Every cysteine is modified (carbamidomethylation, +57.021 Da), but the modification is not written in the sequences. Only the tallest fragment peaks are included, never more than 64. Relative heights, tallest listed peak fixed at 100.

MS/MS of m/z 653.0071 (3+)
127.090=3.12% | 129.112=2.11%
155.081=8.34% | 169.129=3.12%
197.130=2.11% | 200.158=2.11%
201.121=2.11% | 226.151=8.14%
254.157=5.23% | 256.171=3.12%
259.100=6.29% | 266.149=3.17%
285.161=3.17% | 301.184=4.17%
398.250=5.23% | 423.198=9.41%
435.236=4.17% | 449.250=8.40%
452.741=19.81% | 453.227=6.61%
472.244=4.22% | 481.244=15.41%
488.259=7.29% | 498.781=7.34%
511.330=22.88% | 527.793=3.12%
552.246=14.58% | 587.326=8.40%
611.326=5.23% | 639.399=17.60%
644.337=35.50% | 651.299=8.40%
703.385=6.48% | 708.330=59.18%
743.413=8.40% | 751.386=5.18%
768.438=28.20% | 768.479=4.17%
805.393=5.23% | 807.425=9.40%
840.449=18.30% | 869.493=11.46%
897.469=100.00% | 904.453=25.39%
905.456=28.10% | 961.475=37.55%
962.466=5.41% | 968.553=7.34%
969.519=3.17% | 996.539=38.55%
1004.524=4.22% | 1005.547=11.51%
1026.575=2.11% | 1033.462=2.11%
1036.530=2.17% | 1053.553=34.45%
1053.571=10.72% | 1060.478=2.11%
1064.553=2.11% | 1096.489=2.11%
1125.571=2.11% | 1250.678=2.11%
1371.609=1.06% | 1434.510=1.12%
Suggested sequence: RQLLQEEVGPVGVETM(ox)R
Confidence in the match: 99%
Modifications: oxidation on M16 | Calculated monoisotopic mass: 1956.0099 Da | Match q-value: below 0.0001 | Residues the ladder does not order: R1-Q2, T15-R17
Explained peaks: [(897.47, "b7"), (708.33, "y6"), (996.54, "b8"), (961.48, "y9"), (644.34, "y6-64"), (768.44, "b6"), (905.46, "y8 iso1"), (904.45, "y8"), (511.33, "b4"), (452.74, "y8^2+"), (840.45, "y8-64"), (639.40, "b5"), (481.24, "y9^2+"), (552.25, "y4"), (869.49, "a7"), (1053.57, "b9"), (423.20, "y3"), (807.43, "y7"), (449.25, "b7^2+"), (651.30, "y5"), (743.41, "y7-64"), (155.08, "GP internal"), (498.78, "b8^2+"), (968.55, "a8"), (703.39, "b13^2+"), (962.47, "y9 iso1"), (398.25, "b3"), (751.39, "b6-17"), (472.24, "y9-18^2+"), (285.16, "b2"), (169.13, "PV-28 internal"), (256.17, "b4^2+"), (1036.53, "b9-17"), (129.11, "a1"), (197.13, "PV internal")]

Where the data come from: Peptides were generated by digestion with trypsin.